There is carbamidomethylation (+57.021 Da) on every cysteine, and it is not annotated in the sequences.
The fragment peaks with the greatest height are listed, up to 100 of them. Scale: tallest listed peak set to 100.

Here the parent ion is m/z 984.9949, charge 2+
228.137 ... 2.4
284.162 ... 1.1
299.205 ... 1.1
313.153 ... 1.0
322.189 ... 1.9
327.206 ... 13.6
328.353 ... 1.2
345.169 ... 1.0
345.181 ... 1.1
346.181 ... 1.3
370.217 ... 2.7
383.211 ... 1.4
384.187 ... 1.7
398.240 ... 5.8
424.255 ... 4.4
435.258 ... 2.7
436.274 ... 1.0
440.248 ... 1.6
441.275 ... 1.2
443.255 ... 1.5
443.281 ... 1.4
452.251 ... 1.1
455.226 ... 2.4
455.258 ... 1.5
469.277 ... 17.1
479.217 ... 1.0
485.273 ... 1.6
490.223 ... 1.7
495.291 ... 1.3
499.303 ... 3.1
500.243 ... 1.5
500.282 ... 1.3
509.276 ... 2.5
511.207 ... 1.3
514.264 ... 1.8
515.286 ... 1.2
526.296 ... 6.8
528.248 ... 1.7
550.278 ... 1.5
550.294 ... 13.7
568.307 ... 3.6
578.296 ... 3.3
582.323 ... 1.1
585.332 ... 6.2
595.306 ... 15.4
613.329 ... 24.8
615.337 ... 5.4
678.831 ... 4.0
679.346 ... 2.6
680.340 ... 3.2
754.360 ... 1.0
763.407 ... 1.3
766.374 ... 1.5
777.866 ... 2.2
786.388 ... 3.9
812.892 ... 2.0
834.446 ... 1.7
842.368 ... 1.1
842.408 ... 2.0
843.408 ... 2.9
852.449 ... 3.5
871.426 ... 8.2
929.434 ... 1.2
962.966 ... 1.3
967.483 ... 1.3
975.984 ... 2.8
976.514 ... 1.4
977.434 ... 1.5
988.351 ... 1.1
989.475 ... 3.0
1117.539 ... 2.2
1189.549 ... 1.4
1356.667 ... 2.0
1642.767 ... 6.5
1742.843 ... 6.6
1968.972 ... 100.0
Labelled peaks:
- b2, 228.137
- a3, 299.205
- internal AGSP, 313.153
- y2, 322.189
- b3, 327.206
- b4, 398.240
- b5-NH3, 452.251
- b5, 469.277
- b6-NH3, 509.276
- b6, 526.296
- y4, 550.294
- a7, 585.332
- b7, 613.329
- y11++, 678.831
- y5, 679.346
- b9-H2O, 763.407
- y14-NH3++, 777.866
- y14++, 786.388
- y15-H2O++, 812.892
- b10-H2O, 834.446
- y6, 842.408
- b10, 852.449
- y16++, 871.426
- parent-H2O++, 975.984
- y7, 989.475
- y8, 1117.539
- y11, 1356.667
- y15, 1642.767
- parent, 1968.972
First choice: LNVAAGSPAAQFYEN(+0.98)LFR (95%)
Chemical formula: C90H133N23O27; Precursor error: +0.6 ppm; Matched intensity: 71%; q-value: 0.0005; Source protein: Outer membrane autotransporter barrel domain protein (Amuc_0687, B2UPY9); Protein's organism: Akkermansia muciniphila; Neutral mass: 1967.975 Da

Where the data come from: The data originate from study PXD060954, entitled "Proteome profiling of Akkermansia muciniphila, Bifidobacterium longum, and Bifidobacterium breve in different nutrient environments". Sample: Akkermansia muciniphila ATCC BAA-835. Recorded for this sample: strain: ATCC BAA-835; treatment: monoculture; medium: BHI base medium; material: cell pellet; time: 24 h. Digestion enzyme: trypsin. Mass spectrometer used: timsTOF Pro.